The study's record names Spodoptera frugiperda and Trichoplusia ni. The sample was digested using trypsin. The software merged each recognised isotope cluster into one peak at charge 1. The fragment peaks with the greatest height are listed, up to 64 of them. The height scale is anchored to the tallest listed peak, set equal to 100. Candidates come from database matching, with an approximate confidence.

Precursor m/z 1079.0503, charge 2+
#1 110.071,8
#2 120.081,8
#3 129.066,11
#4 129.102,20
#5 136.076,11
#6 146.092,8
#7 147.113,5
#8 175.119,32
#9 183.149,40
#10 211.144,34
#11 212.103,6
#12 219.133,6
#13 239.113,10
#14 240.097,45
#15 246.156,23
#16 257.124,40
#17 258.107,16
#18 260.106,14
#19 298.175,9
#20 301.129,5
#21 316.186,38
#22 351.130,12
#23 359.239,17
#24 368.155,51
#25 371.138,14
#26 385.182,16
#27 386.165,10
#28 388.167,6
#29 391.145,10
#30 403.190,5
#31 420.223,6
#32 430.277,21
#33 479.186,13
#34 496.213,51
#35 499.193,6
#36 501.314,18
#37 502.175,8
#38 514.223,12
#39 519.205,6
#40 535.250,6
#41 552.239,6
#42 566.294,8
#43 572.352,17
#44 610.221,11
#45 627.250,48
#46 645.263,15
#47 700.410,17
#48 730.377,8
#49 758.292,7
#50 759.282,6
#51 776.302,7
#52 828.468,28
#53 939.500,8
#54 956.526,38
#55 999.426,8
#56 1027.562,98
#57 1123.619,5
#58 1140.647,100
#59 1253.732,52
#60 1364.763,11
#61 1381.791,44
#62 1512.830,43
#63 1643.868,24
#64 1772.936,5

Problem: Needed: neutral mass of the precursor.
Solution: The neutral mass is 2156.086 Da, from (m/z − 1.00728) × 2.

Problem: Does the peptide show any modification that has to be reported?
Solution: No reportable modification.

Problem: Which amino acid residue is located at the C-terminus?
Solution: Arginine [R].

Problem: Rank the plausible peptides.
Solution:
#1 EQQQMMQIIAQQQAAALAR (very high, 99%)

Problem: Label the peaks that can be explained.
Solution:
m/z 175.119: y1
m/z 240.097: b2-H2O
m/z 246.156: y2
m/z 257.124: int(QQ)
m/z 258.107: b2
m/z 260.106: int(QM)
m/z 359.239: y3
m/z 368.155: b3-H2O
m/z 385.182: int(QQQ)
m/z 386.165: b3
m/z 388.167: int(QQM)
m/z 391.145: int(QMM)
m/z 430.277: y4
m/z 496.213: b4-H2O
m/z 501.314: y5
m/z 514.223: b4
m/z 519.205: int(QQMM)
m/z 572.352: y6
m/z 627.250: b5-H2O
m/z 645.263: b5
m/z 700.410: y7
m/z 758.292: b6-H2O
m/z 759.282: b6-NH3
m/z 776.302: b6
m/z 828.468: y8
m/z 939.500: y9-NH3
m/z 956.526: y9
m/z 1027.562: y10
m/z 1123.619: y11-NH3
m/z 1140.647: y11
m/z 1253.732: y12
m/z 1364.763: y13-NH3
m/z 1381.791: y13
m/z 1512.830: y14
m/z 1643.868: y15

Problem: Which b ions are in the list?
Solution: b2, b3, b4, b5 and b6.